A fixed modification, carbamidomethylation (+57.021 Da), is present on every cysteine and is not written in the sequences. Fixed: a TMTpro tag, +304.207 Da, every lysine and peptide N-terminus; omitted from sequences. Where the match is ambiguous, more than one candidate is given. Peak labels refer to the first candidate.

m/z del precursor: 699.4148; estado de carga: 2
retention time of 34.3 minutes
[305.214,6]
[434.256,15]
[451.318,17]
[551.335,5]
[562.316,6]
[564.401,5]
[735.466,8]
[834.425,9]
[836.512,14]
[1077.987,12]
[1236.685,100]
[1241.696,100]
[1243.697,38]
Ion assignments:
ion	m/z
y1 +K	451.318
y2 +L	564.401
y4 +GN	735.466
y5 +T	836.512
b1 +E	434.256
b2 +Q	562.316
b5 +TGN	834.425
intact tag	305.214
Call: EQTGNLK
Assignment confidence: 99%
Theoretical neutral mass: 1396.8171 Da
Bond coverage: 5 of 6
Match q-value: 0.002
Protein match: ATP-dependent RNA helicase DDX24 (DDX24, Q9GZR7)
Position in protein: 364-370
Organism: Homo sapiens
Observed mass: 1396.815 Da

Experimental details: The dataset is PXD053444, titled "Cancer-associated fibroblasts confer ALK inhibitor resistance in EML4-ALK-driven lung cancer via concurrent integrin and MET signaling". The analysed material came from Homo sapiens. Recorded for this sample: run type: fraction series; extract: whole proteome (no phospho-enrichment); tmt channels: vehicle (DMSO) or ALK inhibitor (AL1), monoculture or coculture with fibroblasts, 4 replicates each; fraction: 12. Protein digestion was performed with trypsin. Measured on Q Exactive.